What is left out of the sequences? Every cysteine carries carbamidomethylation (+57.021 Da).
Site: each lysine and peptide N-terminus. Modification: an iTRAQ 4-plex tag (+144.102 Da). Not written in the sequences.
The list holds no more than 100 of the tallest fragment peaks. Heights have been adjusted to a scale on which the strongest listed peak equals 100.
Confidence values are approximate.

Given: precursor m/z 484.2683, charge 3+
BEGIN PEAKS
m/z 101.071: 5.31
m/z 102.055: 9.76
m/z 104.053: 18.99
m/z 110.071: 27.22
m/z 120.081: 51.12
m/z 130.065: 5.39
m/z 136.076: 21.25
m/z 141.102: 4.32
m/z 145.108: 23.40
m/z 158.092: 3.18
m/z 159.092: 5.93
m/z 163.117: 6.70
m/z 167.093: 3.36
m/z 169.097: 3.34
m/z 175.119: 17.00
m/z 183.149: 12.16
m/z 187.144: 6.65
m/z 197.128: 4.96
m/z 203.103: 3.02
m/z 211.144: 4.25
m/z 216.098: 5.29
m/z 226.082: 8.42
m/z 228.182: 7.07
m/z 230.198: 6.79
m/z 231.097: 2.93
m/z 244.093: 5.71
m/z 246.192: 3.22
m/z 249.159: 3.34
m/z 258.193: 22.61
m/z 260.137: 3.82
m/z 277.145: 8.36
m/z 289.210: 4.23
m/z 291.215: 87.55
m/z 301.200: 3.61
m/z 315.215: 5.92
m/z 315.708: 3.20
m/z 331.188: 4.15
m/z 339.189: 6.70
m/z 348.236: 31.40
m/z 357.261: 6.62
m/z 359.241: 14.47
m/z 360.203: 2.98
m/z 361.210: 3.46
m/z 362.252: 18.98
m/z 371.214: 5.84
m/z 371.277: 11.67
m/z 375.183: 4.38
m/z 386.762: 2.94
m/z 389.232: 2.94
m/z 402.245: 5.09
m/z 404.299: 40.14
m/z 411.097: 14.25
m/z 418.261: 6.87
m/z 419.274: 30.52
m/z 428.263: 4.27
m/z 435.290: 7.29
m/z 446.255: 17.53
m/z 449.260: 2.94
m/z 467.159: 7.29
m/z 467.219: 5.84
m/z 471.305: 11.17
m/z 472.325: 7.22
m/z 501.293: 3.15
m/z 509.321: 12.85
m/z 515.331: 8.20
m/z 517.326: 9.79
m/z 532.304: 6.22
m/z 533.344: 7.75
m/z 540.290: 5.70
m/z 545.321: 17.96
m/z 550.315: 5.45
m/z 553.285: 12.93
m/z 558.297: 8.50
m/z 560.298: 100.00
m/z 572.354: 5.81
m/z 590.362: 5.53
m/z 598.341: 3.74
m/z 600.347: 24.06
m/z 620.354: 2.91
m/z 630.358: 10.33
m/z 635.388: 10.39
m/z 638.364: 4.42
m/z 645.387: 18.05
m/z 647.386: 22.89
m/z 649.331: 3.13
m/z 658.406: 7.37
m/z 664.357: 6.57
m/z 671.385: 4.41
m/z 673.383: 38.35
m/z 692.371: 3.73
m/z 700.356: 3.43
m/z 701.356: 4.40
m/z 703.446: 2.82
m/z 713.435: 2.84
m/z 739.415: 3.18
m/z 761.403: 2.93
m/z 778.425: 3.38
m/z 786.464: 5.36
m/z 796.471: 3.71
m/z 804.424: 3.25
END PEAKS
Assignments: 102.055 [imm. E], 104.053 [imm. M], 145.108 [tag ion], 230.198 [a1], 258.193 [b1], 291.215 [y1], 315.215 [b2], 404.299 [y2], 418.261 [a3], 446.255 [b3], 515.331 [y3-H2O], 532.304 [a4], 533.344 [y3], 560.298 [b4], 630.358 [y4-NH3], 645.387 [a5], 647.386 [y4], 673.383 [b5], 761.403 [y5-NH3], 778.425 [y5], 804.424 [b6]
Peptide: LGMNLMNELK
Confidence: fairly confident, 90%
Alternative assignments: none found
Modified residues: only the fixed ones; Mass error: -6.6 ppm; Cleavages seen: 9 of 9; From protein: Tumor protein D53 (Tpd52l1, O54818); Measured neutral mass: 1449.783 Da; Order not fixed by the main ion series: none

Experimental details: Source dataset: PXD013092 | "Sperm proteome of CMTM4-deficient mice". This one is from Mus musculus. Recorded for this sample: material: sperm; itraq mix: Cmtm4 knockout and wild type. The proteins underwent trypsin digestion. The data come from Q Exactive.